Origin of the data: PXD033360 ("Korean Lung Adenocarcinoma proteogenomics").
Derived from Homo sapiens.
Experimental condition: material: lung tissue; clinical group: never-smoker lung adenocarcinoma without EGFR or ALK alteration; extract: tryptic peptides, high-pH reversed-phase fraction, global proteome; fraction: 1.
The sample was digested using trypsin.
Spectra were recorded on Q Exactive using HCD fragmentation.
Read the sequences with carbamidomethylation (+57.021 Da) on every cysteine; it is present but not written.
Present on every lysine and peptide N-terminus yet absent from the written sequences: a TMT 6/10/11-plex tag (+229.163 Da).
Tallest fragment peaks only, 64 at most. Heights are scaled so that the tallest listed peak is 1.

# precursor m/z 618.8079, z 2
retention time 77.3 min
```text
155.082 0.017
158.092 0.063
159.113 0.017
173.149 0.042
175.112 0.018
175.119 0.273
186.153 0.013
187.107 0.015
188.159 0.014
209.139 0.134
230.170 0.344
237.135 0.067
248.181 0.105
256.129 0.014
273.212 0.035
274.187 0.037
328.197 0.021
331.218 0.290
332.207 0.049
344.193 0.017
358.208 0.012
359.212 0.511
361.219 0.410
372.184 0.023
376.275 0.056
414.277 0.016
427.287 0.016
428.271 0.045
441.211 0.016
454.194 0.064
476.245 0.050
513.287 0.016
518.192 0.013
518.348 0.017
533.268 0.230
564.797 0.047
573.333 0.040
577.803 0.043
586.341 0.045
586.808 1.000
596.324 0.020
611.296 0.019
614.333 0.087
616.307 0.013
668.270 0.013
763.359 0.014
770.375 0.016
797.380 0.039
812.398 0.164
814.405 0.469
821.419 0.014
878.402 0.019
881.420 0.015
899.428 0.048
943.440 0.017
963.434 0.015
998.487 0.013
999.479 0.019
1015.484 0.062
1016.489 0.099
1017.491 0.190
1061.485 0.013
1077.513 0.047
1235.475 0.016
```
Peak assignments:
| m/z | ion |
|---|---|
| 158.092 | y1-NH3 |
| 175.119 | y1 |
| 230.170 | whole tag |
| 256.129 | int(PGT) |
| 274.187 | y2 |
| 331.218 | a1 |
| 344.193 | y3-NH3 |
| 359.212 | b1 |
| 361.219 | y3 |
| 428.271 | a2 |
| 476.245 | y4 |
| 513.287 | b3 |
| 518.192 | int(PGTM[Oxidation]D) |
| 586.341 | a4 |
| 586.808 | precursor-CH4SO²⁺ |
| 596.324 | b4-H2O |
| 614.333 | b4 |
| 812.398 | b6-CH4SO |
| 814.405 | y8-CH4SO |
| 878.402 | y8 |
| 899.428 | b7-CH4SO |
| 963.434 | b7 |
Best candidate: EPGTM[Oxidation]DSVR (firm)
Elemental formula: C47[13C]4H86N13[15N]O19S | Calculated mass: 1235.6019 Da | Mass error: -0.5 ppm | Bonds covered: 7 of 8 | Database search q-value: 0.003 | Measured neutral mass: 1235.601 Da | Peptide ends: one end was not made by the enzyme | Stretches of unproven order: P2-G3